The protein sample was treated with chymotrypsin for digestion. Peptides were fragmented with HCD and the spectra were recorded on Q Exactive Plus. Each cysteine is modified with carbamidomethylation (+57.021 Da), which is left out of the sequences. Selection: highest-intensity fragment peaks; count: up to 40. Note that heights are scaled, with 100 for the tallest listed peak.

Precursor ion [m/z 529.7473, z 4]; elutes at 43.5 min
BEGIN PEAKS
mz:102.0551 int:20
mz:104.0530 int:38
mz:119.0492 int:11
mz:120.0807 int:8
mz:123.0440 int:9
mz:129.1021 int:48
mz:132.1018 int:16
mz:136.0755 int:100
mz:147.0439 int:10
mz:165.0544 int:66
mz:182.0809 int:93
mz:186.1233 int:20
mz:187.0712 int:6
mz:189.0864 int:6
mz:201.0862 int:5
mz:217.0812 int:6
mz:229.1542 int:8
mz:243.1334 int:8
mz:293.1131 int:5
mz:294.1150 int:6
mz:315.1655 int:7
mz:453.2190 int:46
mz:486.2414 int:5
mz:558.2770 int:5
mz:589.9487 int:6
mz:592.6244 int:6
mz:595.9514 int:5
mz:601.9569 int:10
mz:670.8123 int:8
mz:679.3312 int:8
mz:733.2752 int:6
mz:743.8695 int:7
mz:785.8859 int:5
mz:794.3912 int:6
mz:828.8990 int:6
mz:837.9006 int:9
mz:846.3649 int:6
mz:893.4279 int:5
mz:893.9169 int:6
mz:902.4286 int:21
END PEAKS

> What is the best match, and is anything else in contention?
GKECEEIIRKGGETSEMY
How sure: very high

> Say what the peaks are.
102.0551: E immonium
104.0530: M immonium
136.0755: Y immonium
182.0809: y1
186.1233: b2
187.0712: int. GE
189.0864: int. TS
217.0812: int. SE
243.1334: int. EI
315.1655: b3
558.2770: b9++
601.9569: b16+++
733.2752: b6
743.8695: b13++
785.8859: b14-NH3++
794.3912: b14++
828.8990: b15-H2O++
837.9006: b15++
846.3649: b7
893.4279: b16-H2O++
893.9169: b16-NH3++
902.4286: b16++